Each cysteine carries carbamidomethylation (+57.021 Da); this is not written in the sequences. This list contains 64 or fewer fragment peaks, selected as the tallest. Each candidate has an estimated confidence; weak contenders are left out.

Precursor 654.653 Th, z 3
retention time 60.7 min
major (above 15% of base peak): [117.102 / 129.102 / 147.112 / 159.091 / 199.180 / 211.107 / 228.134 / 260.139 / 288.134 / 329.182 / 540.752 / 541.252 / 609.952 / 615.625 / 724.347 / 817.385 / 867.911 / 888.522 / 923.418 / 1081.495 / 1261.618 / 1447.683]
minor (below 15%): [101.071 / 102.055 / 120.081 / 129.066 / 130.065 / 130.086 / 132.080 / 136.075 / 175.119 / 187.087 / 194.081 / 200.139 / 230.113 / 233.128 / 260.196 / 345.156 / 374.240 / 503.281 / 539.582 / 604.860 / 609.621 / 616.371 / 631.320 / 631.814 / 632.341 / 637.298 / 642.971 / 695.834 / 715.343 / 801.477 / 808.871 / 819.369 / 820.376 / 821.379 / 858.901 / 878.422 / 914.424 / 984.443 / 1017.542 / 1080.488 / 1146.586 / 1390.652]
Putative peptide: VQTWGEDEESGKLENLK 99%
Modified residues: none | Formula: C84H132N22O32 | Theoretical neutral mass: 1960.9378 Da | Matched intensity: 65% | Cleavages seen: 14 of 16 | Source protein: heme oxygenase (biliverdin-producing) (AXG93_1660s1130, A0A176VTB3) | Residues: 148-164 | Organism: Marchantia polymorpha | Neutral mass: 1960.937 Da | Residues whose order the peaks leave open: V1-Q2, G11-K12
Annotated peaks: 147.11 (y1), 260.20 (y2), 374.24 (y3), 503.28 (y4), 616.37 (y5), 801.48 (y7), 888.52 (y8), 1017.54 (y9), 1146.59 (y10), 1261.62 (y11), 631.32 (y11++), 1390.65 (y12), 695.83 (y12++), 1447.68 (y13), 724.35 (y13++), 817.39 (y14++), 867.91 (y15++), 228.13 (b2), 329.18 (b3), 129.10 (y1-H2O), 130.09 (y1-NH3), 715.34 (y13-H2O++), 808.87 (y14-NH3++), 858.90 (y15-H2O++), 923.42 (y16-NH3++), 211.11 (b2-NH3), 200.14 (a2), 230.11 (internal-QT), 260.14 (internal-TW-CO), 288.13 (internal-TW), 345.16 (internal-TWG), 101.07 (immonium Q), 102.06 (immonium E), 159.09 (immonium W)

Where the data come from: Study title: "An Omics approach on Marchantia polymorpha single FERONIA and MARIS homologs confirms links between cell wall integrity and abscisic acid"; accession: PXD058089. This one is from Marchantia polymorpha. Conditions of this sample: run type: fraction series; material: thallus with rhizoids; pooled conditions: Tak-1, Tak-2, Mpfer-1, Mpmri-1; extract: strong cation exchange fractionation; fraction: SCX fraction 7. Proteolytic enzyme: trypsin. For these measurements the instrument was Q Exactive Plus and fragmentation was done by HCD.